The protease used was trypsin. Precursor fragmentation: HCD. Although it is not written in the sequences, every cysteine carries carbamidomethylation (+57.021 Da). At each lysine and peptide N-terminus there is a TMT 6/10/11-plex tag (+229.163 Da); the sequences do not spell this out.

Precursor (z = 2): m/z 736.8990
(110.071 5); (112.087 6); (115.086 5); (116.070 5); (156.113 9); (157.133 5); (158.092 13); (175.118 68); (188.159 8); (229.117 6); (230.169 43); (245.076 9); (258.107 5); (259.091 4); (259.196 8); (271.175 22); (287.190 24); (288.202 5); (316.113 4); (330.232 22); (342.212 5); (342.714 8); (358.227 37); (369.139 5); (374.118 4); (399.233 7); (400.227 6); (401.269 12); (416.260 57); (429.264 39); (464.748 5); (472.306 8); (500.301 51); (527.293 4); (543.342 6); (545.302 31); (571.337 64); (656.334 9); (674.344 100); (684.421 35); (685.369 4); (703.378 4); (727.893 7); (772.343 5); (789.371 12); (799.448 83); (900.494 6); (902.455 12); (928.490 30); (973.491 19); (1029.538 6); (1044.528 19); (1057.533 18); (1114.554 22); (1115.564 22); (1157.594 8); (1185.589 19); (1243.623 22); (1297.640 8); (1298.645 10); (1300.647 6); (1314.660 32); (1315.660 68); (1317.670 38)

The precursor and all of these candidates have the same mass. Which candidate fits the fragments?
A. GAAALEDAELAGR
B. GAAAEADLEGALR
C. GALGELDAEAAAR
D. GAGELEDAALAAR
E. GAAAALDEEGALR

GAAAALDEEGALR, candidate E.

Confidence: near certain
What each peak is:
m/z 112.087: imm. R-NH3
m/z 158.092: y1-NH3
m/z 175.118: y1
m/z 229.117: internal-LD
m/z 230.169: intact tag
m/z 245.076: internal-DE
m/z 258.107: internal-EGA
m/z 259.091: internal-EE
m/z 259.196: a1
m/z 271.175: y2-NH3
m/z 287.190: b1
m/z 288.202: y2
m/z 316.113: internal-EEG
m/z 330.232: a2
m/z 342.212: y3-NH3
m/z 358.227: b2
m/z 374.118: internal-DEE
m/z 399.233: y4-NH3
m/z 401.269: a3
m/z 416.260: y4
m/z 429.264: b3
m/z 472.306: a4
m/z 500.301: b4
m/z 527.293: y5-H2O
m/z 543.342: a5
m/z 545.302: y5
m/z 571.337: b5
m/z 656.334: y6-H2O
m/z 674.344: y6
m/z 684.421: b6
m/z 727.893: precursor-H2O(2+)
m/z 772.343: y7-NH3
m/z 789.371: y7
m/z 799.448: b7
m/z 900.494: a8
m/z 902.455: y8
m/z 928.490: b8
m/z 973.491: y9
m/z 1029.538: a9
m/z 1044.528: y10
m/z 1057.533: b9
m/z 1114.554: b10
m/z 1115.564: y11
m/z 1157.594: a11
m/z 1185.589: b11